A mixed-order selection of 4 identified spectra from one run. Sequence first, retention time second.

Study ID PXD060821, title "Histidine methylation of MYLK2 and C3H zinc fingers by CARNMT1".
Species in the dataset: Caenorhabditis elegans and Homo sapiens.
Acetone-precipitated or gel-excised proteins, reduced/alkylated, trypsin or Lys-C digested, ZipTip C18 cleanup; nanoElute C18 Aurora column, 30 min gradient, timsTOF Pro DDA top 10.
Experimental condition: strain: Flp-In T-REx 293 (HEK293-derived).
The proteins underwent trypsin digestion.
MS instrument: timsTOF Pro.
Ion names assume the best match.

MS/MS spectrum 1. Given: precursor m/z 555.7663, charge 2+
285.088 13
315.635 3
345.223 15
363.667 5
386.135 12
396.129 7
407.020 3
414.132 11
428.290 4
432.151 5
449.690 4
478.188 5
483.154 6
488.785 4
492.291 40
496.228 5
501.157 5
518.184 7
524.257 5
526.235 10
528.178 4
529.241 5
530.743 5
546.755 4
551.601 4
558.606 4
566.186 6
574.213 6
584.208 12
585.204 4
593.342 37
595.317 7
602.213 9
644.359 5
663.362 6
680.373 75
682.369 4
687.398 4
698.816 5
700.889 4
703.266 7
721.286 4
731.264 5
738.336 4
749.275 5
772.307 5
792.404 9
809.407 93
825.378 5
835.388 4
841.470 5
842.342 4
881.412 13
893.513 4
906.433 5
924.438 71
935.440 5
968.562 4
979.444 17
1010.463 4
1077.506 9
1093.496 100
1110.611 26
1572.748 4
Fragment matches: y3 at 345.223 | b3-NH3 at 414.132 | y4 at 492.291 | b4-NH3 at 501.157 | b4 at 518.184 | precursor-H2O++ at 546.755 | y5 at 593.342 | b5-NH3 at 602.213 | y6 at 680.373 | b6-NH3 at 749.275 | y7-NH3 at 792.404 | y7 at 809.407 | y8-H2O at 906.433 | y8 at 924.438
Shortlist: {"WDQ(deam)STFIGR": "99%"}
Elution time: 19.9 minutes

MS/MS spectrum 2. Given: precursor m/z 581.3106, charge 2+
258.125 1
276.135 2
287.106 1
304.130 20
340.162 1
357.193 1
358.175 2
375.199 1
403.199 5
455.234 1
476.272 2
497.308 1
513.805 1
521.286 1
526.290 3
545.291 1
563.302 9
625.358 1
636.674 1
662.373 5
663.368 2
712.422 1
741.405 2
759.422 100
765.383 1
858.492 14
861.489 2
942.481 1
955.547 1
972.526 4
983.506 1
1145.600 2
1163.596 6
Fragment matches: a2 at 276.135 | b2-NH3 at 287.106 | b2 at 304.130 | a3 at 375.199 | b3 at 403.199 | y4 at 476.272 | int(PVSLE) at 526.290 | y5-H2O at 545.291 | y5 at 563.302 | y6 at 662.373 | y7-H2O at 741.405 | y7 at 759.422 | y8 at 858.492 | y9 at 972.526
Shortlist: {"(ac)-FNVPVSLESK": "85%"}
Elution time: 24.2 minutes

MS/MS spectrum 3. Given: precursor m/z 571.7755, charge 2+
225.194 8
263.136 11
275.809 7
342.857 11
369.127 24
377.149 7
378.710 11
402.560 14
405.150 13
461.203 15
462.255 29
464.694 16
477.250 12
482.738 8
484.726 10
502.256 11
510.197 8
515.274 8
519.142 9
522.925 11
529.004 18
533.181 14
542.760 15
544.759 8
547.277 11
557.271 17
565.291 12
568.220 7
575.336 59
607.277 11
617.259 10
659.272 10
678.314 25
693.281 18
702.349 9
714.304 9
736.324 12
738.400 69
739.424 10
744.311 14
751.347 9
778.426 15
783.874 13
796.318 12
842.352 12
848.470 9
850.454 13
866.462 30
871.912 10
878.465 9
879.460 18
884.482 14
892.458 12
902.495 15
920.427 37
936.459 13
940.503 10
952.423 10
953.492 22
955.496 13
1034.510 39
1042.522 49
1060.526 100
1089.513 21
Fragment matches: a3 at 377.149 | y4 at 462.255 | y8++ at 477.250 | y5 at 575.336 | y6 at 738.400 | b6 at 796.318 | y7 at 866.462 | y8-NH3 at 936.459 | y8 at 953.492
Shortlist: {"(ac)-M(ox)SQYLDSLK": "90%"}
Elution time: 19.2 minutes

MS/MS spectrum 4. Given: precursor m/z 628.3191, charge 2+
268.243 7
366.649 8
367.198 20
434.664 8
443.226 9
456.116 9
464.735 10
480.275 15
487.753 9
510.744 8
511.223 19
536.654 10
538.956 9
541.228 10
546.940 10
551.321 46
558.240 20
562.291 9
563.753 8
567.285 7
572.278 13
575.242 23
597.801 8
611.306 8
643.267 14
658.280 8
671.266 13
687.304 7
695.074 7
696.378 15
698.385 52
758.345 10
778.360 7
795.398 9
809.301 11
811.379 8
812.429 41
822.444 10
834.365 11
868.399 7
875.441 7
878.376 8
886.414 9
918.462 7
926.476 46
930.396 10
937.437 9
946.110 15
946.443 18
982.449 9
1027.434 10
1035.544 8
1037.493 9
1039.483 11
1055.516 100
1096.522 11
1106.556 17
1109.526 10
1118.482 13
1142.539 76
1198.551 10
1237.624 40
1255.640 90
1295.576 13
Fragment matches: y3 at 367.198 | y4 at 480.275 | b5-NH3 at 541.228 | y5 at 551.321 | b6-H2O at 687.304 | y6 at 698.385 | b7-H2O at 758.345 | y7-NH3 at 795.398 | y7 at 812.429 | y8 at 926.476 | y9 at 1055.516 | b10 at 1109.526 | y10 at 1142.539 | precursor at 1255.640
Shortlist: {"LSQ(deam)NNFALGYK": "98%"}
Elution time: 19.0 minutes